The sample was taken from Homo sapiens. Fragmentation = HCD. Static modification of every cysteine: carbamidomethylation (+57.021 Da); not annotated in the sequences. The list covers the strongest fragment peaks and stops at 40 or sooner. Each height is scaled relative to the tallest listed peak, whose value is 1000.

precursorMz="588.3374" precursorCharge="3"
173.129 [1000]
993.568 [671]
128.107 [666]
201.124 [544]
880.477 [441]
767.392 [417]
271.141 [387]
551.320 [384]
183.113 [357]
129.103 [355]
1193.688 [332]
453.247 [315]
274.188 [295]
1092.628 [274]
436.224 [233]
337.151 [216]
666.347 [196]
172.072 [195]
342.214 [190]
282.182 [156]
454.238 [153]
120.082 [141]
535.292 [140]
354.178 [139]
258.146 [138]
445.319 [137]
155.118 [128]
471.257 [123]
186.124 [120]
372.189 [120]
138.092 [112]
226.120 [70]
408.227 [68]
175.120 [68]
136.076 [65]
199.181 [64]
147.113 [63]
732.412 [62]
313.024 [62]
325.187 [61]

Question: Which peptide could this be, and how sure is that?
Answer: VTVGNVTVIITDFKEK 99%

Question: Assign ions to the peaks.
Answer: 120.082 immonium F, 129.103 y1-H2O, 147.113 y1, 172.072 internal GN, 173.129 a2, 183.113 b2-H2O, 201.124 b2, 258.146 y2-H2O, 271.141 internal VGN, 282.182 b3-H2O, 372.189 internal TVGN, 453.247 b5-H2O, 471.257 b5, 551.320 y4, 666.347 y5, 732.412 y13 2+, 767.392 y6, 880.477 y7, 993.568 y8, 1092.628 y9, 1193.688 y10

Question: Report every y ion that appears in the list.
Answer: y1, y4, y5, y6, y7, y8, y9, y10 and y13.